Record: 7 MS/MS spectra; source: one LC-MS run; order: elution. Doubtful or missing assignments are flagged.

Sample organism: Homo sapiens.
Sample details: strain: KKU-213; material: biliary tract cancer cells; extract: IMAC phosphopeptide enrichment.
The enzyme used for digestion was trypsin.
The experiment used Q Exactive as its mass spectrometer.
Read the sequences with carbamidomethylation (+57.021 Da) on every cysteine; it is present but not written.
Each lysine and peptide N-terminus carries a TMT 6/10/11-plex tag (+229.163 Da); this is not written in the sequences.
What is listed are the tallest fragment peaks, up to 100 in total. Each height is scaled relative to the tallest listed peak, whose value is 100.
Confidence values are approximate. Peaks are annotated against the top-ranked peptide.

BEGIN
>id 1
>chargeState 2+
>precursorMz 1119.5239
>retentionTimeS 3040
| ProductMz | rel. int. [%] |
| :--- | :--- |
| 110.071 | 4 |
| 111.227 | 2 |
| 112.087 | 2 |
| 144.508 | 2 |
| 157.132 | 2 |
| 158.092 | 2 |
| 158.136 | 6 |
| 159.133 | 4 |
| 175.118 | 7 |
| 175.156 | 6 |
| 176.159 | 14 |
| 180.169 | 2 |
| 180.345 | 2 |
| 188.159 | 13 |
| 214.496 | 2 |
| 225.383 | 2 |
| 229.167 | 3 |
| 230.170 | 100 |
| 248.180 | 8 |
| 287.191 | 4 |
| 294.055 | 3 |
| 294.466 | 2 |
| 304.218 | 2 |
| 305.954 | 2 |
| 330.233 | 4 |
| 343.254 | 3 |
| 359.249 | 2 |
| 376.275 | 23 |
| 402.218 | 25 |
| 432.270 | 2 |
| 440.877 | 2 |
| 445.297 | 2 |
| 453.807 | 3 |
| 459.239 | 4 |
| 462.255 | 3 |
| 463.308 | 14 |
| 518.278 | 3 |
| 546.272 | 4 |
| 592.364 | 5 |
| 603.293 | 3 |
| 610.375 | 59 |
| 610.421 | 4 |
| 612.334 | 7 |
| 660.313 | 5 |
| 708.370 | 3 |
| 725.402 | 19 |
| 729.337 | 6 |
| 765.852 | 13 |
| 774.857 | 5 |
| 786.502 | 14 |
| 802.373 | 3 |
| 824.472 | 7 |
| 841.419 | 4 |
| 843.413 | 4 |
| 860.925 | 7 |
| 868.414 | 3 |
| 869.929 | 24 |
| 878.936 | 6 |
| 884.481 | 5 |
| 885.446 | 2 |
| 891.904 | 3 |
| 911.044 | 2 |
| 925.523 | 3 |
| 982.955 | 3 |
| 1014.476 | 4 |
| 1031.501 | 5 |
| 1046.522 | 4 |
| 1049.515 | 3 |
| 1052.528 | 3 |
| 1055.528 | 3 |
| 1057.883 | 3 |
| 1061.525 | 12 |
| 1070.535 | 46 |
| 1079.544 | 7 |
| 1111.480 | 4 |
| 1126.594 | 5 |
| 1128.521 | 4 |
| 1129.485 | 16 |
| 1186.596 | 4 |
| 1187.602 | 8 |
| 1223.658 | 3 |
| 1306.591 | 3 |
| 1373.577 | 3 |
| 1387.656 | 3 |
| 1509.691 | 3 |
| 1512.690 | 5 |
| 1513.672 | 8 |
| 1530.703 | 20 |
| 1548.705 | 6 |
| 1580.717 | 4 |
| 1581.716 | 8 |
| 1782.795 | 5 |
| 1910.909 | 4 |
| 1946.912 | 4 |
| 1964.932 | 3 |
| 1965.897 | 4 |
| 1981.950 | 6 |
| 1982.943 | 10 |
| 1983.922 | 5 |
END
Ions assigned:
y1	376.28
y2	463.31
y3	610.38
y4	725.40
y5	824.47
y6	925.52
y8	1126.59
b1	287.19
b2	402.22
b3	459.24
y1-NH3	359.25
y2-H2O	445.30
y3-H2O	592.36
y4-NH3	708.37
y14-H3PO4^2+	841.42
y15-H3PO4^2+	869.93
b7-H3PO4	729.34
b8-H3PO4	885.45
b9-H3PO4	1014.48
b10-H3PO4	1128.52
b14-H3PO4	1530.70
b14-H3PO4^2+	765.85
precursor-H3PO4^2+	1070.54
Imm-R-NH3	112.09
whole tag	230.17
Top candidate: GN(+0.98)GS(+79.97)GGSRENSTVDFSK (prob. 90%)
Molecular formula: C83[13C]8H147N24[15N]2O37P; Calculated monoisotopic mass: 2237.0367 Da; Order taken from the database: S4-E9, N10-S11

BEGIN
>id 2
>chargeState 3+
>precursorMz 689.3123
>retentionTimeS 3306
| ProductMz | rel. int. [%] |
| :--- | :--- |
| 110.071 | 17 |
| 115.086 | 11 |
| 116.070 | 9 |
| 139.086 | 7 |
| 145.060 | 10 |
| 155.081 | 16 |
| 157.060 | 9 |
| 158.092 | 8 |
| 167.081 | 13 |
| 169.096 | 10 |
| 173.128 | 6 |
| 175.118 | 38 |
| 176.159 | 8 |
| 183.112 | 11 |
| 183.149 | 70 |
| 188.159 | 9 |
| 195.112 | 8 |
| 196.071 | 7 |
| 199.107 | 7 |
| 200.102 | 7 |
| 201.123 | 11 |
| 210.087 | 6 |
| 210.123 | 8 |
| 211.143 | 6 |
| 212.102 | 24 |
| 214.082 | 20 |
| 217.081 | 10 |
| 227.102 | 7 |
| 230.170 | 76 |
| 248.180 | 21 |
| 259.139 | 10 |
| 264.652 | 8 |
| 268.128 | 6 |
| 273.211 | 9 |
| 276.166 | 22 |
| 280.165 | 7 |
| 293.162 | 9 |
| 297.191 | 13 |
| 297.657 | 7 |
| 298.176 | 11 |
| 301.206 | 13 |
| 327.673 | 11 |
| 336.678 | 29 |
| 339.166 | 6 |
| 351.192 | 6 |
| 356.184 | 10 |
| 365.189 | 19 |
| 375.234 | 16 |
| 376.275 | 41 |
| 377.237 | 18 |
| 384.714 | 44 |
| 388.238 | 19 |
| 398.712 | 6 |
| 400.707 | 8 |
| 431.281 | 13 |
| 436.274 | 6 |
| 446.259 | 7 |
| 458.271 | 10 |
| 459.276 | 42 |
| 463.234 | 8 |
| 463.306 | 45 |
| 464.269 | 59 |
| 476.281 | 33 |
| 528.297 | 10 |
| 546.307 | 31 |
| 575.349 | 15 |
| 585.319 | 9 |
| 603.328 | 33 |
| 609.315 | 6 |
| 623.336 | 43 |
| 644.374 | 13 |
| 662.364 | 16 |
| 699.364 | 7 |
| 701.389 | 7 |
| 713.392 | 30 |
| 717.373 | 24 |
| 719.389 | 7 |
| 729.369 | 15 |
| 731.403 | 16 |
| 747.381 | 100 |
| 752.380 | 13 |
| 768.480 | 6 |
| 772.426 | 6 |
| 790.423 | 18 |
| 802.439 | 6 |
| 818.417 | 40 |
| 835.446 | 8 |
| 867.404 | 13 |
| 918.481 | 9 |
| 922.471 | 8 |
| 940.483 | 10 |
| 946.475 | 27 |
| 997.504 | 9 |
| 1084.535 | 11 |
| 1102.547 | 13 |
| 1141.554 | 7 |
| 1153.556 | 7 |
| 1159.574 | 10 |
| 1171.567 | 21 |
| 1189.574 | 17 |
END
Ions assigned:
y1	376.28
y2	463.31
y3	623.34
y4	752.38
y5	867.40
b1	377.24
b2	464.27
b2-H2O	446.26
b5-H3PO4	717.37
a2	436.27
whole tag	230.17
Top candidate: FSPSS(+79.97)PESAN(+0.98)ECSK (prob. 85%)
Molecular formula: C78[13C]8H135N18[15N]2O34PS; Calculated monoisotopic mass: 2064.9117 Da; Order taken from the database: P3-A9

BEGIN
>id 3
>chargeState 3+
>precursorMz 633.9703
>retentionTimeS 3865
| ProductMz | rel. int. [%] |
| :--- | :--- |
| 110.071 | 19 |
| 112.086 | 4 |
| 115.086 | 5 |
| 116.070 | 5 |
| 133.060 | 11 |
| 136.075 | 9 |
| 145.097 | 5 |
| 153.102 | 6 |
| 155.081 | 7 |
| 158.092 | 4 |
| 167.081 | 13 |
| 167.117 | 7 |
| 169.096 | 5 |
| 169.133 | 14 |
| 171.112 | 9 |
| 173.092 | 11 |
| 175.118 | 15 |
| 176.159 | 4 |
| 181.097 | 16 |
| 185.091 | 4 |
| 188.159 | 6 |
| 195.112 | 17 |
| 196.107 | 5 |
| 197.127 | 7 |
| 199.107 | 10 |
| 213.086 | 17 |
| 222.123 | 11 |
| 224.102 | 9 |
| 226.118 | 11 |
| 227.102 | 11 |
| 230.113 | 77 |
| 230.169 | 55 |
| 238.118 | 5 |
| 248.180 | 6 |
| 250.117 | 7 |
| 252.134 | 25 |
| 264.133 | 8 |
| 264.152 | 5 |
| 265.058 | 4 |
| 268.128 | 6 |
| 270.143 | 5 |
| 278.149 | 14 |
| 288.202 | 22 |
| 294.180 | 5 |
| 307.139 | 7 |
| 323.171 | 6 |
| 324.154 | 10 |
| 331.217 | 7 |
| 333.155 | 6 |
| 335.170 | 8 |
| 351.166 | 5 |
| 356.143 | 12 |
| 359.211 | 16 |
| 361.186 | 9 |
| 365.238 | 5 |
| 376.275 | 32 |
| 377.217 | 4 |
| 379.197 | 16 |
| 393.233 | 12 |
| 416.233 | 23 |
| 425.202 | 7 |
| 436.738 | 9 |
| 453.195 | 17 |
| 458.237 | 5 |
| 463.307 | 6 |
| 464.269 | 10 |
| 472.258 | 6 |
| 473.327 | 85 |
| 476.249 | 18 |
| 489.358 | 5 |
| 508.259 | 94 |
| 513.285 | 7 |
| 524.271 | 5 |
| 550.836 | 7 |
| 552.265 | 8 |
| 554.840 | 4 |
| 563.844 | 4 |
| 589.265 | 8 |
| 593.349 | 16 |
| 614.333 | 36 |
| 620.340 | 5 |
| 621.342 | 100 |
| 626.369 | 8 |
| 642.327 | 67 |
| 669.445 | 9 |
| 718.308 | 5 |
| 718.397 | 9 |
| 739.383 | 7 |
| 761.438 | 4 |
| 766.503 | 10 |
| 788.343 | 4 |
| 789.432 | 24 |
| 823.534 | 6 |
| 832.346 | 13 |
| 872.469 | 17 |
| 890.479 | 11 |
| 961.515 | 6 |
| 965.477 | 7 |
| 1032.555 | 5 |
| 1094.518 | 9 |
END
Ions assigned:
y1	133.06
y2	230.11
b1	393.23
b2	508.26
b3	621.34
b4	718.40
b5	789.43
b6	890.48
b7	961.52
b8	1032.56
y2-NH3	213.09
b6-H2O	872.47
a1	365.24
a3	593.35
a5	761.44
internal-PAT-H2O	252.13
internal-PAT	270.14
Imm-Y	136.08
whole tag	230.17
Top candidate: YDIPATAATATS(+79.97)PTPN (prob. 60%) or YDIPATAATATSPT(+79.97)PN (prob. 30%) or YDIPATAATAT(+79.97)SPTPN (prob. 5%)
Same sequence; the site is what is uncertain.

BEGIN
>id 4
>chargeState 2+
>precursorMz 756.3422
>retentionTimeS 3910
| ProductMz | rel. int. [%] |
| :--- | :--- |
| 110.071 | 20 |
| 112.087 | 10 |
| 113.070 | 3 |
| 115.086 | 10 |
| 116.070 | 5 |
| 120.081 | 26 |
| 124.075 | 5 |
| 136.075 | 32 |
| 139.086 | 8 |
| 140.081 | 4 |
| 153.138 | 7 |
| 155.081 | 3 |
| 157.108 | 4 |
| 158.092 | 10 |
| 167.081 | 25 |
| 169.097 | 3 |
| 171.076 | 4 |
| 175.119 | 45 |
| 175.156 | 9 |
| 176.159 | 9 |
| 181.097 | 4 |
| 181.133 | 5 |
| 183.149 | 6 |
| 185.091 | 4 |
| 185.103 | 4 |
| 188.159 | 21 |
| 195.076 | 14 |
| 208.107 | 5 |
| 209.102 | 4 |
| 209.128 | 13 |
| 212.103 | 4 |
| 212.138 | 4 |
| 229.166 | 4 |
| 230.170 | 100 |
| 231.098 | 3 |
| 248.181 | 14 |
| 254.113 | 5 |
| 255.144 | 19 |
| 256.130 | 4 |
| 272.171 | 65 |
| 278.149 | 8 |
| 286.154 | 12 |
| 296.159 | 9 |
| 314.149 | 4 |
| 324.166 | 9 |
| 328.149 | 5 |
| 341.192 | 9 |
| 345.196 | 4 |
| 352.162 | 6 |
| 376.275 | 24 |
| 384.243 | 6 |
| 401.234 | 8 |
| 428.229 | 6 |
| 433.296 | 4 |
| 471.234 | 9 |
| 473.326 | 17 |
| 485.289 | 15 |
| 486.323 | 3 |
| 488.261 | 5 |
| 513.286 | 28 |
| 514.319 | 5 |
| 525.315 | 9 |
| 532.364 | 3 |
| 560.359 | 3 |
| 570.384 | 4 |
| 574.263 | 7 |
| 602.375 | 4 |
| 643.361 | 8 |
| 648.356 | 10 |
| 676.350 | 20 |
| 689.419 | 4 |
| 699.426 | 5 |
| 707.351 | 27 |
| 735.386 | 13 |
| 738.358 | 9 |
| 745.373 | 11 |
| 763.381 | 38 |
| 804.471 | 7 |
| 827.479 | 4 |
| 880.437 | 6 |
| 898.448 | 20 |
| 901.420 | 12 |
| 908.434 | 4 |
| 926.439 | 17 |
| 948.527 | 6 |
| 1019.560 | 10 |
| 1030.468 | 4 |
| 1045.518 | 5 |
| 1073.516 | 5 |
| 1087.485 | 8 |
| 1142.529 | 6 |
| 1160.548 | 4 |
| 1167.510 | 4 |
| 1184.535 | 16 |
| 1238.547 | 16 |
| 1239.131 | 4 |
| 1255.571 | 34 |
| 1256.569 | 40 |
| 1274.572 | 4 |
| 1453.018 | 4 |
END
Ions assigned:
y1	175.12
y2	272.17
b2	384.24
b3	513.29
b4	676.35
b5	763.38
b6	926.44
b7	1073.52
y1-H2O	157.11
y1-NH3	158.09
y2-NH3	255.14
y3-H3PO4	341.19
y4-H3PO4	488.26
y6-H3PO4	738.36
y7-H3PO4	901.42
y8-H3PO4	1030.47
y9-H3PO4	1087.49
b5-H2O	745.37
b6-H2O	908.43
b8-H3PO4	1142.53
a3	485.29
a4	648.36
a5	735.39
a6	898.45
a7	1045.52
precursor-H3PO4^2+	707.35
Imm-R-NH3	112.09
Imm-F	120.08
Imm-Y	136.08
whole tag	230.17
Top candidate: PGEYSYFS(+79.97)PR (prob. 99%)
Molecular formula: C64[13C]4H96N14[15N]O22P; Calculated monoisotopic mass: 1510.6697 Da; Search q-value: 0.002; Order taken from the database: P1-G2

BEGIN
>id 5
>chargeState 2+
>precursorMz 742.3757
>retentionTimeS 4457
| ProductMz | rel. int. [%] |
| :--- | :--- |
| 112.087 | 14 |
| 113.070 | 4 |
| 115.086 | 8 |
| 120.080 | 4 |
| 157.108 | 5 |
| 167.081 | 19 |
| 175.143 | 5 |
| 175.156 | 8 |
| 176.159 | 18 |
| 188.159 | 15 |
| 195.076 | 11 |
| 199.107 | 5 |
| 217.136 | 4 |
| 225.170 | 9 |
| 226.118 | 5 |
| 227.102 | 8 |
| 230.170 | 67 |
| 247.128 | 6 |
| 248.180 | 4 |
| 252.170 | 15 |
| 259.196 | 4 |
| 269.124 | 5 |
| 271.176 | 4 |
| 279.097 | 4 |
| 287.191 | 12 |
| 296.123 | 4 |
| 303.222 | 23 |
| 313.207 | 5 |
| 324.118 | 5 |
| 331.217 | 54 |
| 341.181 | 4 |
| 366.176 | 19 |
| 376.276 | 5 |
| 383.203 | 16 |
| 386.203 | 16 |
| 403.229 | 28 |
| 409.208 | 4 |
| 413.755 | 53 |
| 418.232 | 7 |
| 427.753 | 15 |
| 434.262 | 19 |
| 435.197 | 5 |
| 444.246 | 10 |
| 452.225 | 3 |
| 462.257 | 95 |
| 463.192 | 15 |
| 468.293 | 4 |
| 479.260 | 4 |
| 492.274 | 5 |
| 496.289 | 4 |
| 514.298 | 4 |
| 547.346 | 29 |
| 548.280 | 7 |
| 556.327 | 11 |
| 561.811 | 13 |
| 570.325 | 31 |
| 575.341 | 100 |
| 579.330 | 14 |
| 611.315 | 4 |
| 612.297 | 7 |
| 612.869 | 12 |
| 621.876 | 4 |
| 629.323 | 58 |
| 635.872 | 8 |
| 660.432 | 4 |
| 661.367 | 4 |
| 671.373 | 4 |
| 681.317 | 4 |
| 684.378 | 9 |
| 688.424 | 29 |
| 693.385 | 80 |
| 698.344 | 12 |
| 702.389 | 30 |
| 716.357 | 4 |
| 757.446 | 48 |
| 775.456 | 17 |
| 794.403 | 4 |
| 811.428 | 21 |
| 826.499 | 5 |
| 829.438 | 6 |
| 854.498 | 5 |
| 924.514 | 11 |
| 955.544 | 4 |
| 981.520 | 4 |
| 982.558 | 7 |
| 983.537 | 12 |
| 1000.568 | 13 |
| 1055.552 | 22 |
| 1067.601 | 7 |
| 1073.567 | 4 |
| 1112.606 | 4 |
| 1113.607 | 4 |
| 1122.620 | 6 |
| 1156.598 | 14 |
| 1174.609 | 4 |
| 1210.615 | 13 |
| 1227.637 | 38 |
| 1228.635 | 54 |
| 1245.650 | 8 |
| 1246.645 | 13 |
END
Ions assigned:
y2	247.13
y3	403.23
y5	629.32
b1	331.22
b2	462.26
b3	575.34
b4	688.42
y3-NH3	386.20
y5-H2O	611.32
y5-NH3	612.30
y6-H3PO4	698.34
y7-H3PO4	811.43
y8-H3PO4	924.51
y9-H3PO4	1055.55
b2-H2O	444.25
b5-H3PO4	757.45
b6-H3PO4	854.50
b7-H3PO4	983.54
b8-H3PO4^2+	570.33
a1	303.22
a2	434.26
a3	547.35
a4	660.43
precursor-H3PO4^2+	693.39
internal-PE-CO	199.11
internal-PE	227.10
internal-PER	383.20
internal-PERL	496.29
Imm-R-NH3	112.09
whole tag	230.17
Top candidate: TMIIS(+79.97)PERLD (prob. 99%)
Molecular formula: C58[13C]4H108N14[15N]O22PS; Calculated monoisotopic mass: 1482.7356 Da; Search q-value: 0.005; Peptide ends: one end was not made by the enzyme; Order taken from the database: P6-E7, L9-D10

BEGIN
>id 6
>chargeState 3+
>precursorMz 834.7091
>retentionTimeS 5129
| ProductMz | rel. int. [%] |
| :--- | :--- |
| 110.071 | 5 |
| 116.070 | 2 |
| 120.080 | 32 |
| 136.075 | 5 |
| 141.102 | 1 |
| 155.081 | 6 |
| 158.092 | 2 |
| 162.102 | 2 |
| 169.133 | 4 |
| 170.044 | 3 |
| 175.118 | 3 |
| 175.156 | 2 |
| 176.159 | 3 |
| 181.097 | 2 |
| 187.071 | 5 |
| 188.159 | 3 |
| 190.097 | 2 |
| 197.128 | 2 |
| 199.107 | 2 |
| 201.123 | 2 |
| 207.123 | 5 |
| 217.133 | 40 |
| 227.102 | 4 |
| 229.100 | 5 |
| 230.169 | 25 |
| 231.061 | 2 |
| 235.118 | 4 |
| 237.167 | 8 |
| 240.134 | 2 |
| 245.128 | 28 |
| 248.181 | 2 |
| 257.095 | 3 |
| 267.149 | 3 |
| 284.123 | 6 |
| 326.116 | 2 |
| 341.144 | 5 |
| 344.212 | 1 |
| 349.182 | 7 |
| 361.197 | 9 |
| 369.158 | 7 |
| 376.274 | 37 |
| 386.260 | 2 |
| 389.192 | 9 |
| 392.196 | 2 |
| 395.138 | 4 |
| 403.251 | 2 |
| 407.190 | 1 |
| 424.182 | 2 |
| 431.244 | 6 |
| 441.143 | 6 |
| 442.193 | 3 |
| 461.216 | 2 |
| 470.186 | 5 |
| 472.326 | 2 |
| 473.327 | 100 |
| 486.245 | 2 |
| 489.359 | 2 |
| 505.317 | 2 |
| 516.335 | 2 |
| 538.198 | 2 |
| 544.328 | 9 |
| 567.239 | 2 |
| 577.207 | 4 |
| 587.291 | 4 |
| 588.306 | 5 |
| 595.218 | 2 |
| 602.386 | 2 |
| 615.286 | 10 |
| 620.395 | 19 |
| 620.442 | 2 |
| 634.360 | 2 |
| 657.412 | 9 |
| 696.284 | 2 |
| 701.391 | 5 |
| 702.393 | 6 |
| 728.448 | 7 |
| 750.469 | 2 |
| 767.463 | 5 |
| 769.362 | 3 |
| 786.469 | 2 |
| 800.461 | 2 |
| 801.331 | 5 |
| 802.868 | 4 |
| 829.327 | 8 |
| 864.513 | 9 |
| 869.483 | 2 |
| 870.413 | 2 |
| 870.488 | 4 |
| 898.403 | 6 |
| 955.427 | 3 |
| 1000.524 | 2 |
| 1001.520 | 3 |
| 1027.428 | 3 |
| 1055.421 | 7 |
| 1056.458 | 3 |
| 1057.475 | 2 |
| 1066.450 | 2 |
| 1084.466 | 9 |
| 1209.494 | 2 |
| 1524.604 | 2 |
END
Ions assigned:
y1	175.12
y3	349.18
b1	344.21
b2	431.24
b3	544.33
b4	657.41
b5	728.45
y1-NH3	158.09
y6-H3PO4	588.31
y7-H3PO4	701.39
y8-H3PO4	800.46
b6-H2O	767.46
a2	403.25
a3	516.34
whole tag	230.17
y7-H3PO4 13C	702.39
Top candidate: NSLLAGGDDDTM(+15.99)S(+79.97)VIS(+79.97)GISSR at M+2 (prob. 55%) or NSLLAGGDDDT(+79.97)M(+15.99)SVIS(+79.97)GISSR at M+2 (prob. 30%)
Same sequence; the site is what is uncertain.

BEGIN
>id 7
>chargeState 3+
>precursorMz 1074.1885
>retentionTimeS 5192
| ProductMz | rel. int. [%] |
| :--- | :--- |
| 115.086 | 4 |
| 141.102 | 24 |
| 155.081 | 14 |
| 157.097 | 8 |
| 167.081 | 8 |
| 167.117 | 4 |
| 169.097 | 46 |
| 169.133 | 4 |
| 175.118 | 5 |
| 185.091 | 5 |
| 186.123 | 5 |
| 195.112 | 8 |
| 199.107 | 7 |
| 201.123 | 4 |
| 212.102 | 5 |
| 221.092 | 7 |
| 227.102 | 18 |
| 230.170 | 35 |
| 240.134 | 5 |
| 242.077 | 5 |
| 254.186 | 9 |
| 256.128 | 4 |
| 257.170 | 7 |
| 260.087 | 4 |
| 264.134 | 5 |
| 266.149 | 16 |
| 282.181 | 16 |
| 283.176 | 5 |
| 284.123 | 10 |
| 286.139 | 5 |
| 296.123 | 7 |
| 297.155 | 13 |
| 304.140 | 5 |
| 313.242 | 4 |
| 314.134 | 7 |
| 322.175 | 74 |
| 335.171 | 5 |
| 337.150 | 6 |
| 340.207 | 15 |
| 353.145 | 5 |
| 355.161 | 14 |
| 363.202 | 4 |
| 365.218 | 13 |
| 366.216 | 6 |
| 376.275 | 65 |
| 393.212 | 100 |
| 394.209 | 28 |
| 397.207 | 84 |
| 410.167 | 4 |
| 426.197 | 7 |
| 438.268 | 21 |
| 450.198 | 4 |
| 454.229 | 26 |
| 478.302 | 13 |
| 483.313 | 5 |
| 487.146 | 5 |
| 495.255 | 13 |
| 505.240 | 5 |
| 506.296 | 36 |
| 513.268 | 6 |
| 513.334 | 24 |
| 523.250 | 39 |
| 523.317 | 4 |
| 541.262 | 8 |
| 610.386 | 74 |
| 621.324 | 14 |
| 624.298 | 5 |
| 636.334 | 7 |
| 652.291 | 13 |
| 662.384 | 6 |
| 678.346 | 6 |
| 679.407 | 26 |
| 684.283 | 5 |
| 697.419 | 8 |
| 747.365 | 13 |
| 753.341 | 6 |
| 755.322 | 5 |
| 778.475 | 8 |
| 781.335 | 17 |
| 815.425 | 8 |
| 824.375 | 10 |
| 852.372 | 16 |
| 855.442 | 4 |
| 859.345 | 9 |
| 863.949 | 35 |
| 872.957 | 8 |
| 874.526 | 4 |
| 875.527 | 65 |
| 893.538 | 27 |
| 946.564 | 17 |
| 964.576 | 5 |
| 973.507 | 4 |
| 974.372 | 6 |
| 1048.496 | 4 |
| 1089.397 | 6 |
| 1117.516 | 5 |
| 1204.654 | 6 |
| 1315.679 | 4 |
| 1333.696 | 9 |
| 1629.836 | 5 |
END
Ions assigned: no ion series assigned
Top candidate: unassigned